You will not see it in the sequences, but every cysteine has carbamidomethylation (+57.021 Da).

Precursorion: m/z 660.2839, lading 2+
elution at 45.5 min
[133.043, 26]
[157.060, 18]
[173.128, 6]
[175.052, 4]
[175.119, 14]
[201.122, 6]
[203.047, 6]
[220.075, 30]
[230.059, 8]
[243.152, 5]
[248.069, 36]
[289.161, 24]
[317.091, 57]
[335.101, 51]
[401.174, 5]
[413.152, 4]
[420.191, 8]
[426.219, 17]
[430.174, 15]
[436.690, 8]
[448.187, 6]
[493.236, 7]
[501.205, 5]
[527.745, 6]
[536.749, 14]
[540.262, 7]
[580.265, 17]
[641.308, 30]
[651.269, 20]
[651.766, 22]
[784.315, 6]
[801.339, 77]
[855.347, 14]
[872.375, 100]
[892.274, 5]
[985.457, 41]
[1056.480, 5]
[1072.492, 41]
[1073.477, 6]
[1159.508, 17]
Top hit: CSSLACTNHNR - 0.99
Molecular formula: C49H82N20O19S2; Precursor neutral mass: 1318.553 Da; Order taken from the database: none
Fragment ions: 872.38 = y7; 801.34 = y6; 317.09 = b3-H2O; 335.10 = b3; 1072.49 = y9; 985.46 = y8; 248.07 = b2; 641.31 = y5; 220.08 = a2; 133.04 = a1; 289.16 = y2; 651.77 = prec-NH3++; 651.27 = prec-H2O++; 426.22 = y3; 580.27 = y10++; 430.17 = b4-H2O; 855.35 = y7-NH3; 536.75 = y9++; 175.12 = y1; 420.19 = a4; 230.06 = b2-H2O; 436.69 = y7++; 493.24 = y8++; 540.26 = y4; 201.12 = internal-SL; 448.19 = b4; 527.75 = y9-H2O++; 173.13 = internal-SL-CO; 784.32 = y6-NH3; 401.17 = y6++

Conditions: Material from Homo sapiens was analysed. Sample conditions: fraction: 05. Fragmented by HCD.